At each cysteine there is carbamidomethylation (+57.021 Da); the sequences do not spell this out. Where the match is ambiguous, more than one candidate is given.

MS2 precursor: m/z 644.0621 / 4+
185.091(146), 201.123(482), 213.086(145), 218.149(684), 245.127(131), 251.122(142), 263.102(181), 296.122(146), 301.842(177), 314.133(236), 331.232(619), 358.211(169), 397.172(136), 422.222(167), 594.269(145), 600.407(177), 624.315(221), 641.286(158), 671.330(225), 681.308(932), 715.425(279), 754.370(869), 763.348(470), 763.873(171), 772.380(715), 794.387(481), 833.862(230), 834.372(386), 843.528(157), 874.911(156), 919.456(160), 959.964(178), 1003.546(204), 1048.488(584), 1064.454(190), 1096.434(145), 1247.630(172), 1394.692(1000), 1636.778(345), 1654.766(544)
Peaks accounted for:
y2: 218.149
y3: 331.232
y6: 600.407
y7: 715.425
y8: 843.528
y9: 1003.546
y11: 1247.630
y11²⁺: 624.315
y12: 1394.692
y14: 1654.766
b3: 358.211
b6: 671.330
b7: 772.380
b8: 919.456
b9: 1048.488
y2-NH3: 201.123
y14-H2O: 1636.778
b7-H2O: 754.370
internal-PF: 245.127
internal-FD: 263.102
internal-PTD-H2O: 296.122
internal-PTD: 314.133
Putative peptide: LPFPTDTFEMFDECKDGLVLAK
Chance of being right: 0.95
PTMs: only the fixed ones; Elemental formula: C117H177N25O36S2; Error: -1.4 ppm; Intensity explained: 65%; Cleavages seen: 13 of 21; Taxon: Sordaria macrospora; Precursor neutral mass: 2572.219 Da; Order taken from the database: L1-F3, P4-D6, D12-E13, G17-V19, A21-K22

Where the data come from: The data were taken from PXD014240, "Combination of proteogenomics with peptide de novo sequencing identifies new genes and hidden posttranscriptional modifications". Source species: Sordaria macrospora. The sample: strain: R19027 (wild type); genotype: wild type; genome: PRJNA391581; material: mycelium; time: 7 days; medium: BMM liquid medium; method: trypsin digestion, pH 8. Peptides were produced with trypsin as the protease.